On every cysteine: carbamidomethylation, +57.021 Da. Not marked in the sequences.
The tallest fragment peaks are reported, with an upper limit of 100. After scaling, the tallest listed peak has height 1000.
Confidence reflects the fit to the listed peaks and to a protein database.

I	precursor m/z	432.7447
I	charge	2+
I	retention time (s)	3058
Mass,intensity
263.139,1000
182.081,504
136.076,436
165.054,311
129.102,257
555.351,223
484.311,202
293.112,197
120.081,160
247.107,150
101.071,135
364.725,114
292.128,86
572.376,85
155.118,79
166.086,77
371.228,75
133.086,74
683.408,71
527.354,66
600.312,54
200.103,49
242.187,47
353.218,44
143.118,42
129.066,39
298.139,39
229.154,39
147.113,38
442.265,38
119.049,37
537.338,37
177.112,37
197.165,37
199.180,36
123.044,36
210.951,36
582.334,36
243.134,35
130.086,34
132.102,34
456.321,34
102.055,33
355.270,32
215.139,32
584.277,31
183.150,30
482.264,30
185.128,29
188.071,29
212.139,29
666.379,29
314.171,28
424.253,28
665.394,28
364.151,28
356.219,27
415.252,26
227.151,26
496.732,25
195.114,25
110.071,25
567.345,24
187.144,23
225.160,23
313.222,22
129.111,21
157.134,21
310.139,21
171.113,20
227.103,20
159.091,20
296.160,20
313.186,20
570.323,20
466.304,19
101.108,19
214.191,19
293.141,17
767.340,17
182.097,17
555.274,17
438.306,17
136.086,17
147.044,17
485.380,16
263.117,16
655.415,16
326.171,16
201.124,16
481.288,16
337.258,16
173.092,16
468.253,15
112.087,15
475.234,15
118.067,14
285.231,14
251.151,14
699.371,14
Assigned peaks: immonium Q 101.071, a1 101.108, immonium E 102.055, immonium Y 136.076, y1 182.081, a2 214.191, b2-NH3 225.160, b2 242.187, y2-H2O 292.128, y2-NH3 293.112, int(ELA-H2O) 296.160, y2 310.139, int(LAQ) 313.186, int(ELA) 314.171, b3-H2O 353.218, int(LEL) 356.219, y3-NH3 364.151, b3 371.228, a4 456.321, b4-H2O 466.304, b4 484.311, a5 527.354, b5-H2O 537.338, b5 555.351, a6 655.415, b6-H2O 665.394, b6-NH3 666.379, b6 683.408
Sequence: KLELAQY
Estimated confidence: almost certain, 99%
Lower-ranked matches: none close
Modifications: none
Elemental formula: C40H65N9O12
Calculated mass: 863.4753 Da
Precursor mass error: -0.5 ppm
Share of listed intensity explained: 39%
Organism: Homo sapiens
Measured neutral mass: 863.475 Da

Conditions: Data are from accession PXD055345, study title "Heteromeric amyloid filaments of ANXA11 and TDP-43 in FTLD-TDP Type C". The material is from Homo sapiens. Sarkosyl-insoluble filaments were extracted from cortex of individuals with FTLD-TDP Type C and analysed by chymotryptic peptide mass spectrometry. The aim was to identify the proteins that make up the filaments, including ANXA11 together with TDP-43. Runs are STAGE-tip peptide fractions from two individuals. The sample: material: prefrontal cortex, sarkosyl-insoluble filament extract; clinical group: FTLD-TDP type C; extract: sarkosyl-insoluble, chymotrypsin digest; fraction: 1. Proteins were proteolysed with chymotrypsin. The mass spectrometer used was Q Exactive Plus, with HCD as the fragmentation method.